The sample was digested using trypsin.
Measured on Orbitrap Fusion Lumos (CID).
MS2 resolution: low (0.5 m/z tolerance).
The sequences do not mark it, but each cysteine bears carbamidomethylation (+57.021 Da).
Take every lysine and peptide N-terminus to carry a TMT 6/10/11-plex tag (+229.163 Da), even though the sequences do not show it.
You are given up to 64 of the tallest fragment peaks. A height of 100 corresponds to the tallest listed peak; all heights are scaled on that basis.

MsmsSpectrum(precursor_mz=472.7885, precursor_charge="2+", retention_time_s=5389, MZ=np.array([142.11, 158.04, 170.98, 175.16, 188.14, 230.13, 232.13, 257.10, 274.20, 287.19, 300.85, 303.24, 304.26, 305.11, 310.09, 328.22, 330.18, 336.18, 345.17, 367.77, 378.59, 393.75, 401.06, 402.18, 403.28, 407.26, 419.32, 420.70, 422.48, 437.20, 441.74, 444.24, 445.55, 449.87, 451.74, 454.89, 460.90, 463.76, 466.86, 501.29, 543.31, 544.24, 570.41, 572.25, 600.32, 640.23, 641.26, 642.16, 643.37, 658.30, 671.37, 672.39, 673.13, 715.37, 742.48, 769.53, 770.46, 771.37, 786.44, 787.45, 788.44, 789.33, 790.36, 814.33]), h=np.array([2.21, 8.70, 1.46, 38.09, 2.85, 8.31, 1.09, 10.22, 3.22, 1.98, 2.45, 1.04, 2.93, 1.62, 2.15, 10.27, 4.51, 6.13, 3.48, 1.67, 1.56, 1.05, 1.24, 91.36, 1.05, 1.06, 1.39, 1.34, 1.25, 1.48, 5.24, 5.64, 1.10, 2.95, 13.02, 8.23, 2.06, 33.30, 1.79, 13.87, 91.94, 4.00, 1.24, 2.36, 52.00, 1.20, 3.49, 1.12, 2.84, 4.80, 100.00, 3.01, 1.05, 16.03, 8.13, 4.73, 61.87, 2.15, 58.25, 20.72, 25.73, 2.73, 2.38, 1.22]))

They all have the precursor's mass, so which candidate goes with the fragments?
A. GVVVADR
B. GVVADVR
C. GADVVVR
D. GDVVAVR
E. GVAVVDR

The peptide is GDVVAVR (D).

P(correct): 99%
Identified fragments:
y1-NH3+ 158.04
y1+ 175.16
y2-NH3+ 257.10
y2+ 274.20
y3-NH3+ 328.22
y3+ 345.17
b2+ 402.18
b2+ isotope 403.28
y4+ 444.24
p-H2O++ 463.76
b3+ 501.29
y5+ 543.31
y5+ isotope 544.24
b4+ 600.32
y6-NH3+ 641.26
y6-NH3+ isotope 642.16
a5+ 643.37
y6+ 658.30
b5+ 671.37
b5+ isotope 672.39
a6+ 742.48
b6+ 770.46
b6+ isotope 771.37